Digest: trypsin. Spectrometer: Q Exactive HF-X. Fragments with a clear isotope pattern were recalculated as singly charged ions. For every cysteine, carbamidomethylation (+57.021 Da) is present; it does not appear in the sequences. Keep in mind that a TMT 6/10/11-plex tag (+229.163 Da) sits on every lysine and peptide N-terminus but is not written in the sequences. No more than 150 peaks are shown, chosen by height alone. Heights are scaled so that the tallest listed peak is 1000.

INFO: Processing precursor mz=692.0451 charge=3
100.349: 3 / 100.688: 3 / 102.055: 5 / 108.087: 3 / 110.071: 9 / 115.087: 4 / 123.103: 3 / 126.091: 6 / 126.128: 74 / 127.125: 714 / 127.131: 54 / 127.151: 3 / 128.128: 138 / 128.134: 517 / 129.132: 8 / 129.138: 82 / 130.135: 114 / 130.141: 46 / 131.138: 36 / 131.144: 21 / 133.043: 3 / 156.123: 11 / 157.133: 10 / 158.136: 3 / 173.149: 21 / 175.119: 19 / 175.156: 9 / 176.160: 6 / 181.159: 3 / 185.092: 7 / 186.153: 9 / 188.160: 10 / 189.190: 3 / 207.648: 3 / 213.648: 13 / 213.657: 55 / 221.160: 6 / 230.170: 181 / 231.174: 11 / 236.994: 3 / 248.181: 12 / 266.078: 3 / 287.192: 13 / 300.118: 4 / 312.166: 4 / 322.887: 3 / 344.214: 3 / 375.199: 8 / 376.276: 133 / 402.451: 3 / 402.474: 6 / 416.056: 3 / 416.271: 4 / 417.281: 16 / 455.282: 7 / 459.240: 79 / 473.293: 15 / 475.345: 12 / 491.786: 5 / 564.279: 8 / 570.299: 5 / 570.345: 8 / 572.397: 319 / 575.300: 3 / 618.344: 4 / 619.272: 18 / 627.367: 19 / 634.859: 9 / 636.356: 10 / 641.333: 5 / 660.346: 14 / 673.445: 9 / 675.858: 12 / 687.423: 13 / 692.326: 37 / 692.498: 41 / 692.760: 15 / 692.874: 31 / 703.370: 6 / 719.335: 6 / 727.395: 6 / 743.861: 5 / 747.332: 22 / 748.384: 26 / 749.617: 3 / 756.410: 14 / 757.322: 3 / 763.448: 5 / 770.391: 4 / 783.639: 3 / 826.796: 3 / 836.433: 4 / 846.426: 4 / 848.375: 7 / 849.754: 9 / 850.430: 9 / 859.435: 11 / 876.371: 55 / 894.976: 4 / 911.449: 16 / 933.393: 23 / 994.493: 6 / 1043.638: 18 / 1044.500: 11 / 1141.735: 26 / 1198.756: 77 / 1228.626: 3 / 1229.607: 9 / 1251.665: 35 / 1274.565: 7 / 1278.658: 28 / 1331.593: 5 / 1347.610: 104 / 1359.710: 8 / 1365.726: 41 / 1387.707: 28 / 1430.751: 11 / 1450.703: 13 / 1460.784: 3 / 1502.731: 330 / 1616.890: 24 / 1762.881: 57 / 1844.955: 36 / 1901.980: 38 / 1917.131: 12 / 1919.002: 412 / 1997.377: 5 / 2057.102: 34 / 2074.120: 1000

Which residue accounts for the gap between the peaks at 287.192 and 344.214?
For a gap of 57.022, the match is glycine (G), with residue mass 57.021.

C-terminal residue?
Lysine, K.

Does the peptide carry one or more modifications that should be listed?
None to report.

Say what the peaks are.
y1 (376.276), y2 (475.345), y3 (572.397), y4 (687.423), y6 (1141.735), y7 (1198.756), b1 (287.192), b2 (344.214), b3 (459.240), b4 (619.272), b5 (747.332), b6 (876.371), b7 (933.393), b9 (1387.707), b10 (1502.731), a5 (719.335), a6 (848.375), a9 (1359.710), parent (2074.120), PKD internal (570.345), GPKD internal (627.367), imm E (102.055), imm C(cam) (133.043), whole tag (230.170), tag reporter (126.128), tag reporter (127.125), tag reporter (127.131), tag reporter (128.128), tag reporter (128.134), tag reporter (129.132), tag reporter (129.138), tag reporter (130.135), tag reporter (130.141), tag reporter (131.138), tag reporter (131.144), whole tag M+1 (231.174)

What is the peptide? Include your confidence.
GGDCQEGPKDPVK
Assignment confidence: almost certain, 99%
Could also be: none found

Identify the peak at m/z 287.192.
m/z 287.192, ion b1, the first residue (G), charge 1+.

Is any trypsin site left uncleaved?
The count is 1, after K9.

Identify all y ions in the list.
y1, y2, y3, y4, y6 and y7.

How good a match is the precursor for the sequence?
Using the theoretical m/z of 692.0451, one obtains an error of +0.1 ppm.